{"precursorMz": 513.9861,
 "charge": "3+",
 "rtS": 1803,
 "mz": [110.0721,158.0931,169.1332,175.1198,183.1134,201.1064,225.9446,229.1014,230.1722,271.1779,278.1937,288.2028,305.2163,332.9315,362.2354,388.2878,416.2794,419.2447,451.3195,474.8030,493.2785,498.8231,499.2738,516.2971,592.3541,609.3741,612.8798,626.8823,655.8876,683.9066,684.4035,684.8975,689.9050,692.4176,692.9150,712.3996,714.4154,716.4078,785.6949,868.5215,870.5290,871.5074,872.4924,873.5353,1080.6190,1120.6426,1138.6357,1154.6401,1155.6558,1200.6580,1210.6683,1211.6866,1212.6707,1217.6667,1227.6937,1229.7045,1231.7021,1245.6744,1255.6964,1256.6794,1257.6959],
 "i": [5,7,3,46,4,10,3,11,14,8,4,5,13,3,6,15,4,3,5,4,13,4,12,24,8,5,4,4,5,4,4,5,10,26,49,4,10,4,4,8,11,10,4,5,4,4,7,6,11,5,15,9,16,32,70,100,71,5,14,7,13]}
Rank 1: [TMTpro]-GMVK[TMTpro]PMIR, almost certain, 99%
Modified residues: a TMTpro tag on the N-terminus and a TMTpro tag on K4 | Elemental formula: C56[13C]14H124N14[15N]4O15S2 | Calculated mass: 1538.9286 Da | Precursor error: +5.1 ppm | Intensity explained: 19% | Cleavages seen: 7 of 7 | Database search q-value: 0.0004 | Protein match: Afadin (Afdn, Q9QZQ1) | Protein positions: 570-577 | Taxon: Mus musculus | Order not shown by the fragments: none
Ions assigned: 175.1198 y1, 288.2028 y2, 419.2447 y3, 516.2971 y4, 474.8030 y5++, 362.2354 b1, 493.2785 b2, 592.3541 b3, 626.8823 b6++, 158.0931 y1-NH3, 271.1779 y2-NH3, 499.2738 y4-NH3, 305.2163 tag ion

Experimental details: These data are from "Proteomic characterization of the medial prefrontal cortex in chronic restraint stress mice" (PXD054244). The sample under study is from Mus musculus. Sample details: material: medial prefrontal cortex. Digestion of the proteins employed trypsin. Acquisition was done on Orbitrap Fusion Lumos.